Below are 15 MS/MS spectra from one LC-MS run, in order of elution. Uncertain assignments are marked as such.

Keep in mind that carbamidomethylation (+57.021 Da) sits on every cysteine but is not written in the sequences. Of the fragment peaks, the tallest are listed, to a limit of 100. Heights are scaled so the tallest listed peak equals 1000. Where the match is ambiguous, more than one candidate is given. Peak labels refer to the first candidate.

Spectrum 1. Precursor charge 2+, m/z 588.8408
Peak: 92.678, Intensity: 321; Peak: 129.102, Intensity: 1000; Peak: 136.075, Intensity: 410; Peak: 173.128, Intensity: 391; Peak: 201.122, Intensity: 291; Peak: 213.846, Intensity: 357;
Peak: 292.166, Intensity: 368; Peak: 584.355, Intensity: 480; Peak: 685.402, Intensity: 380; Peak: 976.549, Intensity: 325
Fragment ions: immonium Y (136.08), a2 (173.13), b2 (201.12), int YK (292.17), y5 (584.36), y6 (685.40), y8 (976.55)
Putative IDs: {"SIYKTPAQLR": "90%"}
Explained intensity: 61%

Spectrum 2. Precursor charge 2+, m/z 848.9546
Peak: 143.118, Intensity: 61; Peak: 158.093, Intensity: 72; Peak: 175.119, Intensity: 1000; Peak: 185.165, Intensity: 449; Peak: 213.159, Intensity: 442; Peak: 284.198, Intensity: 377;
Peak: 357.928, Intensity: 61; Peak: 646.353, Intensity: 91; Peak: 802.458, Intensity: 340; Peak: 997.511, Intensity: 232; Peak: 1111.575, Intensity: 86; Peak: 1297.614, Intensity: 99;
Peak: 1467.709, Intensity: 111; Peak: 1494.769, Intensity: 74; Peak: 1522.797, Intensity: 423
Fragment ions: y1-17 (158.09), y1 (175.12), a2 (185.17), b2 (213.16), b3 (284.20), y6 (646.35), y7 (802.46), y9-17 (997.51), y12-17 (1297.61), y14-17 (1467.71), b15 (1522.80)
Putative IDs: {"VIAVDANPDRGTLAER": "90%"}
Explained intensity: 93%

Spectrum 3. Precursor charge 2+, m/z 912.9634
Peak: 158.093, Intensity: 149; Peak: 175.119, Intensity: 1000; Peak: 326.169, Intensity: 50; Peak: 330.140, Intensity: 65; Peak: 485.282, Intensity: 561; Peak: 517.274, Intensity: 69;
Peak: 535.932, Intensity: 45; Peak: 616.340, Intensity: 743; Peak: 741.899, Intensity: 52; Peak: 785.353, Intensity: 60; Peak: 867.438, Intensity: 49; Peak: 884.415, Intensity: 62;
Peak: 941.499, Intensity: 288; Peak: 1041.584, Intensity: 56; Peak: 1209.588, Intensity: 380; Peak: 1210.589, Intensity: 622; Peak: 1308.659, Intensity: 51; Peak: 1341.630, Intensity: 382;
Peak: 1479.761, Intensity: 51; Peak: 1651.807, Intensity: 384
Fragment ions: y1-17 (158.09), y1 (175.12), int PLD (326.17), y3-17 (330.14), y5 (517.27), y6 (616.34), b7 (785.35), b8 (884.42), y9 (941.50), b11 (1209.59), b12 (1308.66)
Putative IDs: {"IDDNGNRVPLDVAVGDR": "65%", "IDDNGNRVPIDVAVGDR": "25%"}
The sequence fits with Ile and with Leu.

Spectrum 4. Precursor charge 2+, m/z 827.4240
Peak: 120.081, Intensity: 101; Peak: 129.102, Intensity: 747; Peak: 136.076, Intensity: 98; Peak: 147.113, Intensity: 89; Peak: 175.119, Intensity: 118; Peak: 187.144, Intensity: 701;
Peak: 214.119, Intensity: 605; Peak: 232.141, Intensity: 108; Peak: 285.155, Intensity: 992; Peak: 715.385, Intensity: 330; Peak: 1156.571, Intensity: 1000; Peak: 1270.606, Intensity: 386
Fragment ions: y1 (175.12), b2 (214.12), y2 (232.14), b3 (285.16), y6 (715.39), y11 (1156.57), y12 (1270.61)
Putative IDs: {"VNAVNPGTADTPWVGR": "90%"}
Explained intensity: 67%

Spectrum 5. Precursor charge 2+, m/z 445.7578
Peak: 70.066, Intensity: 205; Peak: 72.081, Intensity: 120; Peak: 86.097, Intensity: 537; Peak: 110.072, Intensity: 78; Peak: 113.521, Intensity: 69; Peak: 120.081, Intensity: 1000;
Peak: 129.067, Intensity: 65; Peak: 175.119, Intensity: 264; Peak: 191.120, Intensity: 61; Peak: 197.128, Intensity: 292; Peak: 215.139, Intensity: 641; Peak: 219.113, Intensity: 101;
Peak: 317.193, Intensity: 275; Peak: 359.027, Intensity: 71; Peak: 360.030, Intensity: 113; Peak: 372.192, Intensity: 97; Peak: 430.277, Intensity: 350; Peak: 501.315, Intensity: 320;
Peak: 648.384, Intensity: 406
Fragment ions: immonium L/I (86.10), immonium F (120.08), y1 (175.12), int FA-28 (191.12), a2 (215.14), int FA (219.11), y3 (317.19), b3-18 (372.19), y4 (430.28), y5 (501.32), y6 (648.38)
Putative IDs: {"EIFALAAR": "99%"}
Explained intensity: 80%

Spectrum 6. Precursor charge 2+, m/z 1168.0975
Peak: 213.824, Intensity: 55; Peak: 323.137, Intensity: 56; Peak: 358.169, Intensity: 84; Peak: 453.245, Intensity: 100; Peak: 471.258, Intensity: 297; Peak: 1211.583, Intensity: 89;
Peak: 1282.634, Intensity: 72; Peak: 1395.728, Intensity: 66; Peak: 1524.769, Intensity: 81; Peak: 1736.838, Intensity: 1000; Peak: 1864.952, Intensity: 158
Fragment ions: b3 (358.17), b4-18 (453.25), b4 (471.26), y12 (1211.58), y13 (1282.63), y14 (1395.73), y15 (1524.77), y17 (1736.84), y18 (1864.95)
Putative IDs: {"DNKLKPDELAGGTFTLTNTGSR": "90%"}
Explained intensity: 95%

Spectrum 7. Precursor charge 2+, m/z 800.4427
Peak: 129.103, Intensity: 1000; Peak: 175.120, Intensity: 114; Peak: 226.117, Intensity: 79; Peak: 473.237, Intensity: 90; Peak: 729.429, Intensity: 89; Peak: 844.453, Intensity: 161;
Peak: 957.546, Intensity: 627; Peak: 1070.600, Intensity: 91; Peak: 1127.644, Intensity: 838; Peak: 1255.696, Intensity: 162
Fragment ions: y1 (175.12), b4 (473.24), y7 (729.43), y8 (844.45), y9 (957.55), y11 (1127.64), y12 (1255.70)
Putative IDs: {"TDKQGIIDIALEGAR": "99%"}
Explained intensity: 64%

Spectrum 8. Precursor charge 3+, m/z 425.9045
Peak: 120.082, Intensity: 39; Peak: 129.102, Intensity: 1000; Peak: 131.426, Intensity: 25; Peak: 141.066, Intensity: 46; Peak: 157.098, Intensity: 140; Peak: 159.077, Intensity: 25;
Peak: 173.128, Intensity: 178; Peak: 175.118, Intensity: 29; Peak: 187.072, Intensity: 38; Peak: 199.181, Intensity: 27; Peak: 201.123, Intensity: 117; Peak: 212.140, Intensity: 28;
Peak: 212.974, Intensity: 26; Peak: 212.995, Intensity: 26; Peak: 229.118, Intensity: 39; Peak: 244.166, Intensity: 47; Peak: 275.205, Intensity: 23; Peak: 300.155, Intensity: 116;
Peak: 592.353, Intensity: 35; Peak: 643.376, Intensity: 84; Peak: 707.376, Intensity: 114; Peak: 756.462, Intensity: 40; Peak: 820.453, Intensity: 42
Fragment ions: a2 (129.10), b2 (157.10), int AD-28 (159.08), int AD (187.07), int DL-28 (201.12), int DL (229.12), y2 (275.21), int ADL (300.16), y5 (592.35), y6-64 (643.38), y6 (707.38), y7-64 (756.46), y7 (820.45)
Putative IDs: {"GVADLLDAVM(ox)KK": "90%"}
Explained intensity: 79%

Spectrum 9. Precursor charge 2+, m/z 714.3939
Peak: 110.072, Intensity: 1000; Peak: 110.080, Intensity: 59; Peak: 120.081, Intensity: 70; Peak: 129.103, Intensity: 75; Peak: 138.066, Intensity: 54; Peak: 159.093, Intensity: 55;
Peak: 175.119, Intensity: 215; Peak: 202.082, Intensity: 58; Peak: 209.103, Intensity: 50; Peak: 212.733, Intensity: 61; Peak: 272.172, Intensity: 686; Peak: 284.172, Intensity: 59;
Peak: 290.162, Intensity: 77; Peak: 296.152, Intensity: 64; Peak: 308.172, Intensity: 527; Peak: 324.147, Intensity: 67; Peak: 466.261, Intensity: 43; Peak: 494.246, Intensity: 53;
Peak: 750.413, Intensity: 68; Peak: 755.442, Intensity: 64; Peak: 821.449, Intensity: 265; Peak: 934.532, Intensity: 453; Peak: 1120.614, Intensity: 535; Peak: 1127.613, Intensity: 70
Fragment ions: immonium H (110.07), immonium W (159.09), y1 (175.12), int AH (209.10), b3-18 (290.16), int HW-28 (296.15), b3 (308.17), int HW (324.15), b4 (494.25), y6 (750.41), y7 (821.45), y8 (934.53), y9 (1120.61)
Putative IDs: {"VAHWLAAYELVR": "90%"}
Explained intensity: 73%

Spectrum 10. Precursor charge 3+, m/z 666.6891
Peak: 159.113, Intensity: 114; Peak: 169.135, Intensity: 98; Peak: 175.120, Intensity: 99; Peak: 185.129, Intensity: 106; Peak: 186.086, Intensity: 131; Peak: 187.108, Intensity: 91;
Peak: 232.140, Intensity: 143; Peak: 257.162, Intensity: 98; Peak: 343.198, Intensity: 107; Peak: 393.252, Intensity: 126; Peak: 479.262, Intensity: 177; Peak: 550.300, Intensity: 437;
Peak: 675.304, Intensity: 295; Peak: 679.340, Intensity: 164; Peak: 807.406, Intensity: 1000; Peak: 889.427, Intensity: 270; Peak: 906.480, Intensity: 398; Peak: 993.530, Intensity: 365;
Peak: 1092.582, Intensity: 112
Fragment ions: int VS-28 (159.11), int LA (185.13), int VS (187.11), int VSVG (343.20), y3 (393.25), b4 (479.26), b5 (550.30), b6 (679.34), b7 (807.41), b8-17 (889.43), b8 (906.48), y9 (993.53), b10 (1092.58)
Putative IDs: {"HVELAEQVVSVGEEVFVK": "90%"}
Explained intensity: 80%

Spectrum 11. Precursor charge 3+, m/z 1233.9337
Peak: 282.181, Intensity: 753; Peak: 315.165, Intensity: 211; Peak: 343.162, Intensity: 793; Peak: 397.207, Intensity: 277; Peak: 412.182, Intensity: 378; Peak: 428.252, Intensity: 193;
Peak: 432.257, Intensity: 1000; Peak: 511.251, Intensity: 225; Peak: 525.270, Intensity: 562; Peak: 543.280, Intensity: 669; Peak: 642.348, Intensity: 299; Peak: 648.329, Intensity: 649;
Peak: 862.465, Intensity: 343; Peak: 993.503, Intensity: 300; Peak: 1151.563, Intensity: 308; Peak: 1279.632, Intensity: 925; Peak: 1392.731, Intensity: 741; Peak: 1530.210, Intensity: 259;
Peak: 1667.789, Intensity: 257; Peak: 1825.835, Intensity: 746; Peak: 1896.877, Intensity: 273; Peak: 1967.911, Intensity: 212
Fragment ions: b3-18 (282.18), int SVQ (315.17), int VQD (343.16), b4 (428.25), y3 (432.26), b5-18 (525.27), b5 (543.28), b6 (642.35), y5 (648.33), y7 (862.47), y8 (993.50), y10 (1151.56), y12 (1279.63), y13 (1392.73), y15 (1667.79), y17 (1825.84), y18 (1896.88), y19 (1967.91)
Putative IDs: {"LSVQDVGFDALQSGTTLAAGTCDIGASAMTITDERK": "90%"}
Explained intensity: 89%

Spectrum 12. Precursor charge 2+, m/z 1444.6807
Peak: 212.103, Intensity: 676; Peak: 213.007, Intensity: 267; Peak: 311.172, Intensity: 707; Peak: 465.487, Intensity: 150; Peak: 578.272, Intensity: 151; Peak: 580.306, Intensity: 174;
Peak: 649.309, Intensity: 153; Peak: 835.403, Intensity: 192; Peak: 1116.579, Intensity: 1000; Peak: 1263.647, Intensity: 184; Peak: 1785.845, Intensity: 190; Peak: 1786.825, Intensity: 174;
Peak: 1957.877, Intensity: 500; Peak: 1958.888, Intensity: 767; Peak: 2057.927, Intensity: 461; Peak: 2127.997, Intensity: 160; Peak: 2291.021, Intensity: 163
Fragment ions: int PN (212.10), int VPN (311.17), y5 (578.27), b6-18 (580.31), y6 (649.31), y8 (835.40), y11 (1116.58), y12 (1263.65), y16 (1785.85), y18 (1957.88), y18+i (1958.89), y20 (2128.00), y21 (2291.02)
Putative IDs: {"TSVPNVYAVGDCTNFFPLASVASMQGR": "90%"}
Explained intensity: 83%

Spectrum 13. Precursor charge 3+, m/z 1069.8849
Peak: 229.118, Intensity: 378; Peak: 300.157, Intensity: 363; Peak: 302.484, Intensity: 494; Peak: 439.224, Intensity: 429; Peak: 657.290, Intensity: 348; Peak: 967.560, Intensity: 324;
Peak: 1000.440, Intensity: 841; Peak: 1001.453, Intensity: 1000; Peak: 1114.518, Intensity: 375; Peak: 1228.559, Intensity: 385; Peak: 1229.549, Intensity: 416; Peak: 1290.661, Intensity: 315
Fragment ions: b2 (229.12), b3 (300.16), y3 (439.22), y5 (657.29), b9 (967.56), y9 (1000.44), y11 (1228.56)
Putative IDs: {"EVAPLIKESLDAIGIDTTLDIGQSASMYEK": "60%", "another sequence or form": "40%"}

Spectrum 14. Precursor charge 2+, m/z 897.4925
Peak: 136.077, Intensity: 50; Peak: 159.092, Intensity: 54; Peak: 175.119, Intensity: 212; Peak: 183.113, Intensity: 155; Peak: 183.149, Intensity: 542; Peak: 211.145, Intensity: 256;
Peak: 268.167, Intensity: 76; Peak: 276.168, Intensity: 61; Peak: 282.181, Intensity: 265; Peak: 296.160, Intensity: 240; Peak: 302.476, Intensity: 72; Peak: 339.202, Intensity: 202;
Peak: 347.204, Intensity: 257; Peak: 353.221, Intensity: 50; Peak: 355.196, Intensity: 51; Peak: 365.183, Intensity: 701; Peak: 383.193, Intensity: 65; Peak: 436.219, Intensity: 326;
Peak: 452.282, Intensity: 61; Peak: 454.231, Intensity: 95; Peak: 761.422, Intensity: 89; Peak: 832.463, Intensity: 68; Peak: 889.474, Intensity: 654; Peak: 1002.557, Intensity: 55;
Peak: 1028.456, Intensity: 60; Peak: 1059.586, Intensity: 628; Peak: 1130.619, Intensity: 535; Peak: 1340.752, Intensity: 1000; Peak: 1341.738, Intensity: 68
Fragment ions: y1 (175.12), int PI-28 (183.15), int PI (211.15), a3 (268.17), y2 (276.17), int API (282.18), b3 (296.16), int PIAG (339.20), y3 (347.20), int APIA (353.22), a4 (355.20), b4-18 (365.18), b4 (383.19), b5-18 (436.22), b5 (454.23), y7 (761.42), y9 (889.47), y10 (1002.56), y11 (1059.59), y12 (1130.62), y14 (1340.75)
Putative IDs: {"(pyro)-QALSAPIAGLGASVLDATR": "99%"}
Explained intensity: 92%

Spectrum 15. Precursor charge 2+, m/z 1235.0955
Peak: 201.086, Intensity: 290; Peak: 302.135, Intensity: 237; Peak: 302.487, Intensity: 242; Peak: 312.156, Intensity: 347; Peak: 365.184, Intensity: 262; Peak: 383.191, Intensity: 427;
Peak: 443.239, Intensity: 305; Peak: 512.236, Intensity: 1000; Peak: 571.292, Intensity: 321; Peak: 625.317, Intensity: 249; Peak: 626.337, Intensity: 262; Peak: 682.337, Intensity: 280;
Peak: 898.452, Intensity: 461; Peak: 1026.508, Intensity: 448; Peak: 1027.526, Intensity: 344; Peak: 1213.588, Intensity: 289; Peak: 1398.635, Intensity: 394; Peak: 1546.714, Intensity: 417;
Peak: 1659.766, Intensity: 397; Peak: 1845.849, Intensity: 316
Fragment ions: int AE (201.09), int TAE (302.14), b3 (312.16), b4-18 (365.18), b4 (383.19), y4 (443.24), b5 (512.24), y5 (571.29), b6 (625.32), b7 (682.34), y8 (898.45), y9 (1026.51), y12 (1398.64)
Putative IDs: {"(pyro)-QVTAELGELFDAWQAQQQNGPR": "90%"}
Explained intensity: 69%

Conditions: Species sampled: Microbacterium sp. Sample conditions: strain: HG3. Peptides were produced with trypsin as the protease. Data acquired on Q Exactive HF.